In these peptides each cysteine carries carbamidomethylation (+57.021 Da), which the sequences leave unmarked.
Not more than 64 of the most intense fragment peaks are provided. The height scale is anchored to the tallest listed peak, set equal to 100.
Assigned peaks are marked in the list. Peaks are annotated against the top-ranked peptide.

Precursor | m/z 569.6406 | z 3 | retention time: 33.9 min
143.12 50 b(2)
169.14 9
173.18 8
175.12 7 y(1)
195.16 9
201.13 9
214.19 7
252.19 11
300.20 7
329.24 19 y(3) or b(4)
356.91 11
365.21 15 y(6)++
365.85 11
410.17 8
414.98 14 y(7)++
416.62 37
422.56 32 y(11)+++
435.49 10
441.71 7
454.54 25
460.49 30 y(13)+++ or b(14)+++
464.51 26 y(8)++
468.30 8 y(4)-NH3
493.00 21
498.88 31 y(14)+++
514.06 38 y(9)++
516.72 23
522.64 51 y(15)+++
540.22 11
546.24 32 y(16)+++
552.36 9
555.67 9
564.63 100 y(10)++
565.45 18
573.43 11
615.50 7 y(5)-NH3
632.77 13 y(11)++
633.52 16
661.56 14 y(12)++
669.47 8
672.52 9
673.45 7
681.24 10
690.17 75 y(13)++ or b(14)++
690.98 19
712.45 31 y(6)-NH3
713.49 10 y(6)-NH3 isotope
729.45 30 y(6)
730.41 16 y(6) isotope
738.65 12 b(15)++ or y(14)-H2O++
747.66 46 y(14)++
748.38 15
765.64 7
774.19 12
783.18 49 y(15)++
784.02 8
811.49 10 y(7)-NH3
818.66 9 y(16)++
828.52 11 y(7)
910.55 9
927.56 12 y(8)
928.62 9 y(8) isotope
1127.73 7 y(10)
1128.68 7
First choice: AAADGGHTVVVPFRPGR
Certainty: secure
Molecular formula: C75H119N25O21
Calculated monoisotopic mass: 1705.9012 Da
Precursor error: -0.7 ppm
Intensity explained: 67%
Backbone bonds with an ion: 11 of 16
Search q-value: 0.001
Residues whose order the peaks leave open: D4-G5, P12-G16

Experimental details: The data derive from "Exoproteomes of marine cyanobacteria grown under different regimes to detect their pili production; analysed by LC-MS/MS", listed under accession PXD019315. Biological source: Synechococcus sp. Experimental condition: strain: WH7803; genotype: wild type; medium: ASW medium. Proteins were digested with trypsin. Mass spectrometer Orbitrap Fusion, fragmentation HCD. Fragment m/z values are accurate only to about 0.5.